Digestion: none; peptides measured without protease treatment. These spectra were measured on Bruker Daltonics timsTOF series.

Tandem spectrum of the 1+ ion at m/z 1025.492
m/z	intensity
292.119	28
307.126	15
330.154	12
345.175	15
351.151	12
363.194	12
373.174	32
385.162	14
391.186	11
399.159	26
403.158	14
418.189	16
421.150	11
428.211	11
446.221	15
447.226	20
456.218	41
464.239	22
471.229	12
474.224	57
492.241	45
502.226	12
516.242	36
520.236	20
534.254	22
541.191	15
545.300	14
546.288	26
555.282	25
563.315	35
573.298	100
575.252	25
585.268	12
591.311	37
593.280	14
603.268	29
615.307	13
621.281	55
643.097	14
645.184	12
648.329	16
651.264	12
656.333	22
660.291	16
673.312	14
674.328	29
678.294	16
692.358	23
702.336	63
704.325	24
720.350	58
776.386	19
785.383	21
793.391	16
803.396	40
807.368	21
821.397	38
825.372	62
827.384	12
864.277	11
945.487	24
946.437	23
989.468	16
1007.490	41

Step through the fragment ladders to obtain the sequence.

Since the precursor at m/z 1025.492 has charge 1+, its neutral mass is 1024.485 Da.

Start at 19.018 (water plus a proton) and follow the y series from the C-terminus:
y? 534.254: +515.236 = residues not identified by this step
y? 621.281: +87.027 = S
y? 678.294: +57.013 = G
y? 825.372: +147.078 = F
What remains between the final y ion and the whole peptide (MH+)? 200.12 = a gap (could be L/I + S, or T + V, in either order)

b series, read from the N-terminus, starting from a proton (1.007):
b? 492.241: +491.234 = residues not identified by this step
b? 591.311: +99.070 = V
b? 720.350: +129.039 = E
b? 821.397: +101.047 = T
From the final b ion to the whole peptide (MH+ minus water): 186.08 = W

Putting the steps together: <200.12>FGSVETW. This is not a full sequence.

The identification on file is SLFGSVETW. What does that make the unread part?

Gap 200.12 -> SL (200.116)
Peptide mass: 1024.487 Da (calculated).

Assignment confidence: 0.99
Ions assigned:
ion	m/z
int(GSVE)	373.174
a5	464.239
b5-H2O	474.224
b5	492.241
y4-H2O	516.242
y4	534.254
a6	563.315
b6-H2O	573.298
b6	591.311
y5-H2O	603.268
y5	621.281
y6-H2O	660.291
y6	678.294
a7	692.358
b7-H2O	702.336
b7	720.350
a8	793.391
b8-H2O	803.396
y7-H2O	807.368
b8	821.397
y7	825.372